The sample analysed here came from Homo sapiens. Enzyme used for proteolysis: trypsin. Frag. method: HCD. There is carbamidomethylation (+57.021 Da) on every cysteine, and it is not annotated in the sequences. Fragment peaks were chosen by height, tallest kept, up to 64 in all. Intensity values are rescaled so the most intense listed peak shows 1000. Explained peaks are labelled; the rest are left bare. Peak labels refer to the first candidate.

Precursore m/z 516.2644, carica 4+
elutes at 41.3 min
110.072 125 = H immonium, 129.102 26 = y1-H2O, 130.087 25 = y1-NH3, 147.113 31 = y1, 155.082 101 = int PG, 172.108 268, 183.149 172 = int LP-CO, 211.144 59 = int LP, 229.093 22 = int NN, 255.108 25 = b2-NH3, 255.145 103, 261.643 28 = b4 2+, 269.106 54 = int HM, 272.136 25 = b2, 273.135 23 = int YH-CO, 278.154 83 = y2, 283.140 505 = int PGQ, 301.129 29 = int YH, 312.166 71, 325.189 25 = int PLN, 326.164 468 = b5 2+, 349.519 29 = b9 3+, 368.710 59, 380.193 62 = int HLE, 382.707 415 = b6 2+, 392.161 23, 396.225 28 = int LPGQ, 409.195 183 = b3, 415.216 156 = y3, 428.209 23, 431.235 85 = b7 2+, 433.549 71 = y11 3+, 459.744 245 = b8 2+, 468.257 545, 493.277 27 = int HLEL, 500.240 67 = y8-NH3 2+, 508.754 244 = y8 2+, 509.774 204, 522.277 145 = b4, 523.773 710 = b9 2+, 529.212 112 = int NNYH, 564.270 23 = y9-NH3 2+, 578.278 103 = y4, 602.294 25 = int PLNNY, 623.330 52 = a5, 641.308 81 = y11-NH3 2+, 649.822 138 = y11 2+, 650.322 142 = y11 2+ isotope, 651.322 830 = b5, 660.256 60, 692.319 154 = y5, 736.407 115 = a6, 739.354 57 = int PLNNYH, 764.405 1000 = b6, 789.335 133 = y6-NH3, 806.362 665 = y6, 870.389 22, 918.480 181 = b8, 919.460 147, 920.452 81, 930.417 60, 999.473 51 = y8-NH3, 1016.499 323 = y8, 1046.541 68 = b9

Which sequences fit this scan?
1. DRHLELPGQPLNNYHMK: very strong, 99%

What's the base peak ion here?
The peak at m/z 764.405 comes from b6, that is, the first 6 residues (DRHLEL), charge 1+.

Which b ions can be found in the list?
b2, b3, b4, b5, b6, b7, b8 and b9.

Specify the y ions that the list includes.
y1, y2, y3, y4, y5, y6, y8 and y11.